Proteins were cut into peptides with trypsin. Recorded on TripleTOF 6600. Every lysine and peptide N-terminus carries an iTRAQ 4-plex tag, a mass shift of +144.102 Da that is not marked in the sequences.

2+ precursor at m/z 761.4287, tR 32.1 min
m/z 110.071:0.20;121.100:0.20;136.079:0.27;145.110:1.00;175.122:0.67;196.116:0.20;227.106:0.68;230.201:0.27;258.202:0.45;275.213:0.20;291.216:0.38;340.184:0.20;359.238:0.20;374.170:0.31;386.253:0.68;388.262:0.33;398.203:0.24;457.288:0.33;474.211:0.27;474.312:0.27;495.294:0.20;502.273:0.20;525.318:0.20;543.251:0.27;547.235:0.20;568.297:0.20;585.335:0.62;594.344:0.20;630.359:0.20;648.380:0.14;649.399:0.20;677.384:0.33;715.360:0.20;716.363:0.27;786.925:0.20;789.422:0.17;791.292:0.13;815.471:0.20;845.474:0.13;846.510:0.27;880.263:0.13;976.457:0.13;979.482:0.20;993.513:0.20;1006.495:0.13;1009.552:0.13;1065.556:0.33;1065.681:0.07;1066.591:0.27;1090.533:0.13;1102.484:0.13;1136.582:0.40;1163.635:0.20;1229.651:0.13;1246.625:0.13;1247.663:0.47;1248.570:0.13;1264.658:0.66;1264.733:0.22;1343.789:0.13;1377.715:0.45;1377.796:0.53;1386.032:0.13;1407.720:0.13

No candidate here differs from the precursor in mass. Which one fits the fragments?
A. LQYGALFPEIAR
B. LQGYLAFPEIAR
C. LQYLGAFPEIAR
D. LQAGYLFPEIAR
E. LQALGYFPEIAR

D, sequence LQAGYLFPEIAR.

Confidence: high, 99%
Marked peaks:
- 145.110: tag ion
- 175.122: y1
- 230.201: a1
- 258.202: b1
- 340.184: int PEI
- 359.238: y3
- 374.170: int FPE
- 386.253: b2
- 457.288: b3
- 568.297: y5-NH3
- 585.335: y5
- 677.384: b5
- 715.360: y6-NH3
- 845.474: y7
- 1065.556: y9
- 1136.582: y10
- 1163.635: b9
- 1246.625: y11-H2O
- 1247.663: y11-NH3
- 1264.658: y11